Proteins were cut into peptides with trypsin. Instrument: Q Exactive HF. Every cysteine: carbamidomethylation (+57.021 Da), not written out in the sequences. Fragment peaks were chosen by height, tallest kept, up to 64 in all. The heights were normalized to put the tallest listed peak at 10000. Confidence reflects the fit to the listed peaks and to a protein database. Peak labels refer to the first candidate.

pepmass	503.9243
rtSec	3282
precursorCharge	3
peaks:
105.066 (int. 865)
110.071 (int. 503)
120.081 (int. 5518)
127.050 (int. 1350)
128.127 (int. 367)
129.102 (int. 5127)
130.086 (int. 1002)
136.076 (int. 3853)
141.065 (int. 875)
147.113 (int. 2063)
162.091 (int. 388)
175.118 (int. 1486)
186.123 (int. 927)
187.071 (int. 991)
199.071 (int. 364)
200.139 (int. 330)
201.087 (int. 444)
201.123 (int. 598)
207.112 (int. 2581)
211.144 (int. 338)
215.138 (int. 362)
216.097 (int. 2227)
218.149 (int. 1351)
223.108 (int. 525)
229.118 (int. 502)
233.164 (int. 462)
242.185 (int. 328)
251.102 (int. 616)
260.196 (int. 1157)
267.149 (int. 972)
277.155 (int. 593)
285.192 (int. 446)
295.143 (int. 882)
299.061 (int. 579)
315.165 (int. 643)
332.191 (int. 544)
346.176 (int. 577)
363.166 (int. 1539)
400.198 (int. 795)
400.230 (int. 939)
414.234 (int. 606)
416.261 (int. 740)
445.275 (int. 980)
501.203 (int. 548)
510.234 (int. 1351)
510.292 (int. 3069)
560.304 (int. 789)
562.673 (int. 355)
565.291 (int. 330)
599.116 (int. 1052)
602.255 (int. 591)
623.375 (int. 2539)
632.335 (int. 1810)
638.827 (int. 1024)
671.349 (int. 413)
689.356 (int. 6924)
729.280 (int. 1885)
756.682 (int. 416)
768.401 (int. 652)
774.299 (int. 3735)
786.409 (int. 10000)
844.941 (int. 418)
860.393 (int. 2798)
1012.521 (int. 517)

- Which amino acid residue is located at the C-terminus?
  R = arginine.

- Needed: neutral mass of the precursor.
  It is 1508.751 Da, since (m/z − 1.00728) × 3 gives that value.

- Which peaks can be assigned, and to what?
  175.118  y_1 +R
416.261  y_3 +QI
632.335  y_5 +SE
689.356  y_6 +G
786.409  y_7 +P
216.097  b_2 +SQ
363.166  b_3 +F
510.234  b_4 +F
671.349  y_6-H2O
768.401  y_7-H2O
199.071  b_2-NH3
120.081  imm. F

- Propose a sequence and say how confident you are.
  SQFFITPGSEQIR 0.90

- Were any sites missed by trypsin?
  No, none.

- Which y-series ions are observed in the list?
  y1, y3, y5, y6 and y7.

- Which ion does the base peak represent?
  m/z 786.409 = y_7; the last 7 residues (PGSEQIR), charge 1+.

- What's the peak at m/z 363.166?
  Peak at m/z 363.166, assigned b_3: the first 3 residues (SQF), charge 1+.